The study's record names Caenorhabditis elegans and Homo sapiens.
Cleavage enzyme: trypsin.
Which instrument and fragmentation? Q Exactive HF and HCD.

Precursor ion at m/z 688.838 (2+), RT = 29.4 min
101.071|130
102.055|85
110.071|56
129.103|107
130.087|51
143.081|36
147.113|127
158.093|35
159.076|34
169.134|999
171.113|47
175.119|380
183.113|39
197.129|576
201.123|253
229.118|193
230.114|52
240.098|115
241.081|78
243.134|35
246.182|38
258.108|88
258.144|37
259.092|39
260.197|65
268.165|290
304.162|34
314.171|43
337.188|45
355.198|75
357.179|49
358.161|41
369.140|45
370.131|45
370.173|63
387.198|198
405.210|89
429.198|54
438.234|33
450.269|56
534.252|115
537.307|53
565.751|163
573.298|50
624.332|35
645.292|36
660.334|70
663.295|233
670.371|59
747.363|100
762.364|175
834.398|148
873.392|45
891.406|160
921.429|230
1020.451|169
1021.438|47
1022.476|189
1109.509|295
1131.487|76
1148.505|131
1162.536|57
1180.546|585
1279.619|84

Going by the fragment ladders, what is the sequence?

Precursor neutral mass is 1375.661 Da (m/z 688.838, charge state 2+).

The y-ion series, read from the C-terminus, with a start of 19.018 (water plus a proton):
y1 175.119: +156.101 = R
y3 387.198: +212.079 = a gap consistent with D + P
y5 573.298: +186.100 = a gap consistent with S + V
y6 660.334: +87.036 = S
y7 747.363: +87.029 = S
y8 834.398: +87.035 = S
y9 921.429: +87.031 = S
y10 1022.476: +101.047 = T
y11 1109.509: +87.033 = S
y12 1180.546: +71.037 = A
y13 1279.619: +99.073 = V
Going from the last y ion to the whole peptide (MH+): 97.05 = P

The b series is read from the N-terminus and starts from a proton (1.007):
b2 197.129: +196.122 = a gap consistent with P + V
b3 268.165: +71.036 = A
b4 355.198: +87.033 = S
b? 891.406: +536.208 = an unresolved gap

Across the two ladders, b 891.406 to the complement of y 573.298: 87.03 = S
Across the two ladders, b 891.406 to the complement of y 387.198: 99.07 = V

Combined: PVASTSSSSSV(212.079 Da)R. These steps give only the mass of each gap.

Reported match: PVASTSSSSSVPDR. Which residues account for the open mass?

PD accounts for the 212.079 gap (calc. 212.080).
The peptide's calculated mass is 1375.658 Da.

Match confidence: 0.99
Fragment annotation: 175.119 (y1); 387.198 (y3); 573.298 (y5); 660.334 (y6); 747.363 (y7); 834.398 (y8); 921.429 (y9); 1022.476 (y10); 1109.509 (y11); 1180.546 (y12); 1279.619 (y13); 197.129 (b2); 268.165 (b3); 355.198 (b4); 891.406 (b10); 158.093 (y1-NH3); 370.173 (y3-NH3); 1162.536 (y12-H2O); 337.188 (b4-H2O); 438.234 (b5-H2O); 873.392 (b10-H2O); 169.134 (a2); 159.076 (internal AS); 171.113 (internal VA); 258.144 (internal VAS)